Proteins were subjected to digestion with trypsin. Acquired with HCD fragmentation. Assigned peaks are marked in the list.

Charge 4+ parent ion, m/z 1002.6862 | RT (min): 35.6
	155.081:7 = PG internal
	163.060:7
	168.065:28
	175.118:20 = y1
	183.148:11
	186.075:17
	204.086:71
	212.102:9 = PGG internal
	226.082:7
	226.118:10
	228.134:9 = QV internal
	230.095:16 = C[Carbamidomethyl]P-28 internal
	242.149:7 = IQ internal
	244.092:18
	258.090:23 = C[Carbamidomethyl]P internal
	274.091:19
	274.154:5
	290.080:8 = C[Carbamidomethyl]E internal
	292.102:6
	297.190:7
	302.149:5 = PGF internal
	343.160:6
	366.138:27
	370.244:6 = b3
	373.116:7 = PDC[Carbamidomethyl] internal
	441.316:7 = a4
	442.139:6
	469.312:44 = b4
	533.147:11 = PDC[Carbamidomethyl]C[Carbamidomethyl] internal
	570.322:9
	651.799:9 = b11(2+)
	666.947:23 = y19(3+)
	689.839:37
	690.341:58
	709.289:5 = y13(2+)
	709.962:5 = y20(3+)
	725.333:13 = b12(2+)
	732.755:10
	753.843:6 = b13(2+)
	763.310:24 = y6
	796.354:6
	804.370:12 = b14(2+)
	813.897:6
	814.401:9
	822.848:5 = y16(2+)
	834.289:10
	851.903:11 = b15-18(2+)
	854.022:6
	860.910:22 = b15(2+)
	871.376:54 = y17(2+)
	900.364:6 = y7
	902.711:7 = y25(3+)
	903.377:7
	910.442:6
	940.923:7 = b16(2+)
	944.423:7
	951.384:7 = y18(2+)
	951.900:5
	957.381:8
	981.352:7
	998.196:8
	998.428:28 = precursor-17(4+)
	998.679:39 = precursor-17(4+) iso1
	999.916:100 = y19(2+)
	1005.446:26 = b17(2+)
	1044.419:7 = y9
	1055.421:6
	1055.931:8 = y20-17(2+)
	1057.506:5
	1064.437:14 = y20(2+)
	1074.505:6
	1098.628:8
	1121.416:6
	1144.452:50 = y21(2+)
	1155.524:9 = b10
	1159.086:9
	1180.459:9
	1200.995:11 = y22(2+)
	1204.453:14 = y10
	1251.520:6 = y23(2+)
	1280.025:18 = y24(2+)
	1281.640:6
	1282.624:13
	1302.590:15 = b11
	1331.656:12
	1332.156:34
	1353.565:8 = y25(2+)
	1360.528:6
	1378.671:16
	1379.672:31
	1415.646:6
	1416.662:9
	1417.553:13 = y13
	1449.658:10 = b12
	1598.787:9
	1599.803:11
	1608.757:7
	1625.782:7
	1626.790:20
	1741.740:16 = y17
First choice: KIQVPDC[Carbamidomethyl]C[Carbamidomethyl]PGFFGTLC[Carbamidomethyl]EPC[Carbamidomethyl]PGGLGGVC[Carbamidomethyl]SGHGQC[Carbamidomethyl]QDR (confidence 98%)
Modifications: carbamidomethylation on C7, carbamidomethylation on C8, carbamidomethylation on C16, carbamidomethylation on C19, carbamidomethylation on C27 and carbamidomethylation on C33 | Chemical formula: C165H255N51O54S6 | Monoisotopic mass: 4006.7100 Da | Precursor mass error: +1.4 ppm | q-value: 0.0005 | Observed mass: 4006.716 Da
Another precursor seems to contribute: ENVPENSRPATGYPLPPQIFNESQYR (3+, m/z 1001.82): b2 244.092, b3 343.160, y6 796.354, y11 1378.671, b13 1415.646, b15 1625.782